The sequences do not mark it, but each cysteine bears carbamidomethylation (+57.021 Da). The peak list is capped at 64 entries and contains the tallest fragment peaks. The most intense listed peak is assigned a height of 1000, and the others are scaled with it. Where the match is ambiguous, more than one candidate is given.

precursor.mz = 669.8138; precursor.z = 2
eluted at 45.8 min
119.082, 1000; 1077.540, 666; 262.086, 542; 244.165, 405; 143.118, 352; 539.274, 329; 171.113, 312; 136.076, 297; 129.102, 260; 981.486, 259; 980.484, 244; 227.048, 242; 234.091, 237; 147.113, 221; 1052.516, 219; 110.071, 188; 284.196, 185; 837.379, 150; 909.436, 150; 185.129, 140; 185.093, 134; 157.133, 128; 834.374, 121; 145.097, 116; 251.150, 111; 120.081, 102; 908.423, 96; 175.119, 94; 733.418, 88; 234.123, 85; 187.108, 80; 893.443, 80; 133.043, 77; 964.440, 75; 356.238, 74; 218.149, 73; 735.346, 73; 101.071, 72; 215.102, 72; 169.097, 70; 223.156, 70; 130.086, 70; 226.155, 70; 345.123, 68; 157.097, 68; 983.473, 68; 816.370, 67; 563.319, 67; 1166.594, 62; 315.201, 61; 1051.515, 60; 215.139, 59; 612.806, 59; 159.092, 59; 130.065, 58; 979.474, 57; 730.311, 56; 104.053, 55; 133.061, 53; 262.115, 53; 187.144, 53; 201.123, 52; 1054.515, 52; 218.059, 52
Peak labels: 147.113: y1 +K | 244.165: y2 +P | 315.201: y3 +A | 563.319: y5 +TF | 733.418: y7 +GI | 980.484: y9 +SC | 1077.540: y10 +P | 539.274: y10 2+ | 262.086: b2 +TC | 129.102: y1-H2O | 130.086: y1-NH3 | 226.155: y2-H2O | 234.091: a2 | 345.123: internal CPS | 120.081: imm. F | 133.043: imm. C(cam) | 981.486: y9 13C
Best hit: TCPSCGITFAPK
Conf.: 99%
Competing matches: -
Elemental formula: C57H91N15O18S2 | Precursor error: +1.7 ppm | Bond coverage: 7 of 11 | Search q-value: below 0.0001 | Protein: Adenylate cyclase type 9 (Adcy9, P51830) | Neutral mass: 1337.613 Da | Order taken from the database: T1-C2, S4-C5, G6-I7, T8-F9

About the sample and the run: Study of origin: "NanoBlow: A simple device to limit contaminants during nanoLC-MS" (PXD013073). The sample under study is from Mus musculus. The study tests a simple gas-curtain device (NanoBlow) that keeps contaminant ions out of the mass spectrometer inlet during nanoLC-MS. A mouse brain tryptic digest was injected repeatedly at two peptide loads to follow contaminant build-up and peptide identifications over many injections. Conditions of this sample: material: brain tryptic digest; dose: 100 ng peptide injected. The sample was digested using trypsin. Fragment spectra were generated by HCD and measured on Q Exactive.